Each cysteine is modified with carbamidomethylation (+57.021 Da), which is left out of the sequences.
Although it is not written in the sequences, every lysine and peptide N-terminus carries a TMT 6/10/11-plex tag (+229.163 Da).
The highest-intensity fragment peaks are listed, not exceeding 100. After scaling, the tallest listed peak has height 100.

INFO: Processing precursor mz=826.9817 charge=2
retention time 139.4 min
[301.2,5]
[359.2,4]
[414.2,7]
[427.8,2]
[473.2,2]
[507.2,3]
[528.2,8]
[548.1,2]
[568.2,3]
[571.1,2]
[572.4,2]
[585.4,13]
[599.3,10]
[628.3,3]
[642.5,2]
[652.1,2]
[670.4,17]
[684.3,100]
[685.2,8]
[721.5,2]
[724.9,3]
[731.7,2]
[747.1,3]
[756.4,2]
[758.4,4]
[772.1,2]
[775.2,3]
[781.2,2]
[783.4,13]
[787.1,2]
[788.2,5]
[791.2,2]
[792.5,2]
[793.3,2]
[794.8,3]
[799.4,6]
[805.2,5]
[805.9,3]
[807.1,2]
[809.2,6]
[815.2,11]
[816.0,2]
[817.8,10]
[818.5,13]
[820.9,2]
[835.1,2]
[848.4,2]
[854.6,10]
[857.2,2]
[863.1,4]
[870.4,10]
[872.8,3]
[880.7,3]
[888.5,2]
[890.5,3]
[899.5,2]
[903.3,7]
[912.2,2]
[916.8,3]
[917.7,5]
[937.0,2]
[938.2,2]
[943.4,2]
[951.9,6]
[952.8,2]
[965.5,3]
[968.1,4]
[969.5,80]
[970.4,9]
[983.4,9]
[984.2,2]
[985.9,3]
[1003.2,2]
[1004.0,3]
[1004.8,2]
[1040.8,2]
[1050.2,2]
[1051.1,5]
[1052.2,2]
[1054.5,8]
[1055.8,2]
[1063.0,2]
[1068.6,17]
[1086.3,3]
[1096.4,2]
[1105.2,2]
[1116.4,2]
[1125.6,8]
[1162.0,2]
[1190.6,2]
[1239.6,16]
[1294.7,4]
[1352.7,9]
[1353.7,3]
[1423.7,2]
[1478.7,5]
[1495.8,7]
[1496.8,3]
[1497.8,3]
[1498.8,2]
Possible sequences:
1. ALNAALADVPELAR	0.99
Modifications: only the fixed ones; Theoretical neutral mass: 1651.9460 Da; Matched intensity: 64%; Bonds covered: 11 of 13; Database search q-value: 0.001; Protein: 1,4-alpha-glucan-branching enzyme (GBE1, Q04446); Protein positions: 17-30; Organism: Homo sapiens; Termini: one end was not made by the enzyme; Order not shown by the fragments: P10-E11, L12-A13
Fragment annotation:
301.2  b1+
359.2  y3+
414.2  b2+
528.2  b3+
568.2  y5-NH3+
585.4  y5+
599.3  b4+
670.4  b5+
684.3  y6+
685.2  y6+ isotope
783.4  b6+
799.4  y7+
817.8  p-H2O++
854.6  b7+
870.4  y8+
965.5  y9-H2O+
969.5  b8+
970.4  b8+ isotope
983.4  y9+
984.2  y9+ isotope
1054.5  y10+
1068.6  b9+
1125.6  y11+
1239.6  y12+
1294.7  b11+
1352.7  y13+
1353.7  y13+ isotope
1478.7  b13+

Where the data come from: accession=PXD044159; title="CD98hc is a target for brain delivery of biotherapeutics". The sample under study is from Homo sapiens. Enzyme: trypsin. The instrument in this experiment was Orbitrap Fusion; ions were fragmented by CID. Expect fragment mass errors of up to 0.5 m/z.